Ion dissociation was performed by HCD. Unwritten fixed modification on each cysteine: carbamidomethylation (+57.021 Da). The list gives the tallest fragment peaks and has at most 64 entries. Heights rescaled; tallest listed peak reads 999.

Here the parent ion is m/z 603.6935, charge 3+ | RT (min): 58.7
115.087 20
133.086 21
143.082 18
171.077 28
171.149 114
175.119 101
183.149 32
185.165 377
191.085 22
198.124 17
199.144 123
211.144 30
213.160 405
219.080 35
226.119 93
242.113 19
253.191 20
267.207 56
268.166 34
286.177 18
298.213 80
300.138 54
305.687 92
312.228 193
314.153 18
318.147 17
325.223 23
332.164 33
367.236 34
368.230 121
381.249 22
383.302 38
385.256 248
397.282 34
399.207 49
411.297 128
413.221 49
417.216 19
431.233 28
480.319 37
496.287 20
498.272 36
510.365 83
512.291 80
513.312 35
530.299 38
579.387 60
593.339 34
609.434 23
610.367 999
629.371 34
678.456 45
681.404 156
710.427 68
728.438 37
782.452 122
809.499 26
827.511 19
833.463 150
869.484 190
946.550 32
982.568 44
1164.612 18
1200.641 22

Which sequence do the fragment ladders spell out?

Given a precursor m/z of 603.6935 and a charge of 3+, the neutral mass equals 1808.059 Da.

y series, read from the C-terminus, beginning at water plus a proton (19.018):
y1 175.119: +156.101 = R
y3 385.256: +210.137 = a gap that may be L/I + P (this step gives no order)
y4 513.312: +128.056 = Q
y5 610.367: +97.055 = P
y6 681.404: +71.037 = A
y7 782.452: +101.048 = T
y8 869.484: +87.032 = S
y9 982.568: +113.084 = L/I
y11 1200.641: +218.073 = a gap that may be A + M(+15.99), or M + S (this step gives no order)
What remains between the final y ion and the whole peptide (MH+)? 608.42 = an unassigned stretch

b fragments, read from the N-terminus, starting with one proton (1.007):
b2 213.160: +212.153 = a gap that may be L/I + V (this step gives no order)
b3 312.228: +99.068 = V
b4 411.297: +99.069 = V
b5 510.365: +99.068 = V
b6 609.434: +99.069 = V
b8 827.511: +218.077 = a gap that may be A + M(+15.99), or M + S (this step gives no order)

What the steps support is <gap 212.153>VVVV<gap 218.077>LSTAPQ<gap 210.137>R; they leave the rest open. Leu and Ile weigh the same, so both are written L.

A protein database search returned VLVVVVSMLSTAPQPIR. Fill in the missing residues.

212.153 = VL (calculated 212.152)
218.077 = SM (calculated 218.073)
210.137 = PI (calculated 210.137)
The peptide's calculated mass is 1808.059 Da.

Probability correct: 99%
Ions assigned:
175.119  y1 +R
385.256  y3 +PI
513.312  y4 +Q
610.367  y5 +P
305.687  y5^2
681.404  y6 +A
782.452  y7 +T
869.484  y8 +S
982.568  y9 +L
1200.641  y11 +SM
213.160  b2 +VL
312.228  b3 +V
411.297  b4 +V
510.365  b5 +V
609.434  b6 +V
827.511  b8 +SM
368.230  y3-NH3
496.287  y4-NH3
593.339  y5-NH3
678.456  b7-H2O
809.499  b8-H2O
185.165  a2
383.302  a4
171.149  internal-VV-CO
183.149  internal-PI-CO
191.085  internal-SM-CO
198.124  internal-PQ-CO
199.144  internal-VV
211.144  internal-PI
219.080  internal-SM
226.119  internal-PQ
268.166  internal-VVS-H2O
286.177  internal-VVS
298.213  internal-VVV
300.138  internal-VSM-H2O
314.153  internal-SML-H2O
318.147  internal-VSM
332.164  internal-SML
397.282  internal-VVVV
417.216  internal-VVSM
431.233  internal-VSML